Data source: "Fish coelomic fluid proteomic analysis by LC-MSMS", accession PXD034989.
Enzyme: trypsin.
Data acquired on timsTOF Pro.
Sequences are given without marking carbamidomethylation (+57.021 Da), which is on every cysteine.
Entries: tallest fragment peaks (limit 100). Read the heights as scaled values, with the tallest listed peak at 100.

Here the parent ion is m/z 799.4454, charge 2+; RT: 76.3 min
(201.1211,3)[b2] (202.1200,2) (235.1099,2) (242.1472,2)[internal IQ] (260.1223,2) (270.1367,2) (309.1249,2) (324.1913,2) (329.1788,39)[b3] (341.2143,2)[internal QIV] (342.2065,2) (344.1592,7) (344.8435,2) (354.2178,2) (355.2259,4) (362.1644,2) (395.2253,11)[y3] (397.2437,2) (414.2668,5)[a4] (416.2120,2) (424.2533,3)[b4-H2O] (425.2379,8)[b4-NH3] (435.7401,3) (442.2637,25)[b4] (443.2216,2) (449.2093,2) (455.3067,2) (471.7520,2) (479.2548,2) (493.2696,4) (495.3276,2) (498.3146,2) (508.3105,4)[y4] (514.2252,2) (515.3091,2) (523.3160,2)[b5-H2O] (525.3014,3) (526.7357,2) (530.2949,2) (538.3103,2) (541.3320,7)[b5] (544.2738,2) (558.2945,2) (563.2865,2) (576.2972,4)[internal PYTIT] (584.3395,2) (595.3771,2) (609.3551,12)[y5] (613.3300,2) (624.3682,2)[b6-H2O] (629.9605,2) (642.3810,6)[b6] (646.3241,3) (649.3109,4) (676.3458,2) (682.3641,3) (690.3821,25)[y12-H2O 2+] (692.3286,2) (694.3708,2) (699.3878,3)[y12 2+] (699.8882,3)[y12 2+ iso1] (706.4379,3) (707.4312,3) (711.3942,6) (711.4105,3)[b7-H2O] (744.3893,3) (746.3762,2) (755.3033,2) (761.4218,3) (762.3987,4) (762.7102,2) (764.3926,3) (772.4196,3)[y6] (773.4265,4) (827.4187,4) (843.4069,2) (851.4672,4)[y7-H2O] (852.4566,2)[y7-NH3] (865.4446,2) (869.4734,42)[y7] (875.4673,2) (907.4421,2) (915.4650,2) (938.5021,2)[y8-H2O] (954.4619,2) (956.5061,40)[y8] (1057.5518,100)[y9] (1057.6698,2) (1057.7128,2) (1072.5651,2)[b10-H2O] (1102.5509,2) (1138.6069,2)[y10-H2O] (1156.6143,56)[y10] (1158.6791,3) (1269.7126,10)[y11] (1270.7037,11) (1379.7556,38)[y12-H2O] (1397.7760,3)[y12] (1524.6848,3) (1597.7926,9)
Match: SIQIVTSPYTITFK (99%)
Elemental formula: C75H120N16O22
Intensity explained: 73%
Bond coverage: 10 of 13
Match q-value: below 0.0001